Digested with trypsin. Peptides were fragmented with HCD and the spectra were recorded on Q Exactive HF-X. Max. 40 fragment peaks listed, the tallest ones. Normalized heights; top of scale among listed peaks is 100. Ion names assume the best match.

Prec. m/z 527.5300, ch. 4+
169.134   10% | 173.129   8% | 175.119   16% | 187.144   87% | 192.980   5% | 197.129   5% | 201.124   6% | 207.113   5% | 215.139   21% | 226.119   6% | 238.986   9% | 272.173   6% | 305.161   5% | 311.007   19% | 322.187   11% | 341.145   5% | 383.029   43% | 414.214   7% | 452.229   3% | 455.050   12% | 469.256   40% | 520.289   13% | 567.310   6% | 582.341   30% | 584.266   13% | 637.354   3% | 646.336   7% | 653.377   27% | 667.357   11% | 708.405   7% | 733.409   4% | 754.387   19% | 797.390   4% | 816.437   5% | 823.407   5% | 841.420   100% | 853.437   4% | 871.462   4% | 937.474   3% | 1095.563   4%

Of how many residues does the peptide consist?
Number of residues: 18.

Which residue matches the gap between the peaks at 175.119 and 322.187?
Here the gap is 147.068, a match for phenylalanine (F) with its residue mass of 147.068.

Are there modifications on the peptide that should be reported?
No, none to report.

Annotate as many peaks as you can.
175.119	y1
322.187	y2
469.256	y3
582.341	y4
653.377	y5
816.437	y6
584.266	b5
937.474	b8
646.336	b12^2
305.161	y2-NH3
452.229	y3-NH3
226.119	b2-H2O
754.387	b14-H2O^2
341.145	internal PNE

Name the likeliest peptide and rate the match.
{"KDPNEPQKPVSAYALFFR": "99%"}

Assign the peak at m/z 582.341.
That peak, m/z 582.341, is y4: the last 4 residues (LFFR), charge 1+.

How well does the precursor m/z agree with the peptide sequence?
Calculated m/z: 527.5297; error: +0.5 ppm.

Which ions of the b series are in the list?
b5, b8 and b12.

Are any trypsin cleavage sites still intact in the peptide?
The chain stayed uncut after K1, which makes 1.